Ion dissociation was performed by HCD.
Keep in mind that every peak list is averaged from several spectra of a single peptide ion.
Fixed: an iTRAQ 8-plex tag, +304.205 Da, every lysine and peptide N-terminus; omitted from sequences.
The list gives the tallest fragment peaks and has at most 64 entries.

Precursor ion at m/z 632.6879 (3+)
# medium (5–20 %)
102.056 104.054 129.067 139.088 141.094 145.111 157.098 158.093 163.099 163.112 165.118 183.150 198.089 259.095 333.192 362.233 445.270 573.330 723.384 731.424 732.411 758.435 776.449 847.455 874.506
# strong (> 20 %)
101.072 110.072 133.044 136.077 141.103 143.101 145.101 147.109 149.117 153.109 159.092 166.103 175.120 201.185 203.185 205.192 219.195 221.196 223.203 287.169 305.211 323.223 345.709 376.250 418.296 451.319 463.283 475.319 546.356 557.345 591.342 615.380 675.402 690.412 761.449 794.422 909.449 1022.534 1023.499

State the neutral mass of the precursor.
From (m/z − 1.00728) × 3 we get 1895.042 Da.

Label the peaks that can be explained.
591.342 -> b3 | 761.449 -> b5 | 909.449 -> y8 | 175.120 -> y1 | 136.077 -> imm. Y | 690.412 -> b4 | 376.250 -> b1 | 305.211 -> cleaved tag | 794.422 -> y7 | 101.072 -> imm. Q | 1022.534 -> y9 | 463.283 -> b2 | 723.384 -> y6 | 445.270 -> b2-H2O | 573.330 -> b3-H2O | 158.093 -> y1-NH3 | 333.192 -> y3

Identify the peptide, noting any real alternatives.
ASQVAILN(+0.98)ANYIASR
Match confidence: confident

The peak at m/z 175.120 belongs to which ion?
The ion at m/z 175.120 is y1, corresponding to the last residue (R), charge 1+.

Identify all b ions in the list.
b1, b2, b3, b4 and b5.

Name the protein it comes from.
Glycine dehydrogenase (decarboxylating) (gcvP, P33195), residues 781 to 795.